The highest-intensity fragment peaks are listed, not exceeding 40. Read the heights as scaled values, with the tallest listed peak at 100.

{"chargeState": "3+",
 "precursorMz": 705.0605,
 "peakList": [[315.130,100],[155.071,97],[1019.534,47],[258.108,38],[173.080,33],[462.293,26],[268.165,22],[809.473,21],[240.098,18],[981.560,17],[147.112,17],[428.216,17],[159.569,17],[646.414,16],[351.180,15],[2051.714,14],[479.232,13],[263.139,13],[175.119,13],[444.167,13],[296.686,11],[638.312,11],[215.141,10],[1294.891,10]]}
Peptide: [Formyl]-ASAGLLGAHAAAITAYALTLTK 0.40
Neutral mass: 2112.160 Da
Ion assignments: 315.130 b4, 1019.534 b12, 258.108 b3, 462.293 y4, 809.473 y7, 240.098 b3-H2O, 981.560 y9, 147.112 y1, 428.216 b5, 646.414 y6, 351.180 AHAA internal, 215.141 IT internal

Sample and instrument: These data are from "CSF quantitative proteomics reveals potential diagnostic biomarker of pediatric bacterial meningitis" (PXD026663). Sample organism: Homo sapiens. Sample details: material: cerebrospinal fluid. Digestion was done with trypsin. Spectrometer: Q Exactive. Fragment peaks have been charge-reduced to 1+ wherever their charge could be determined.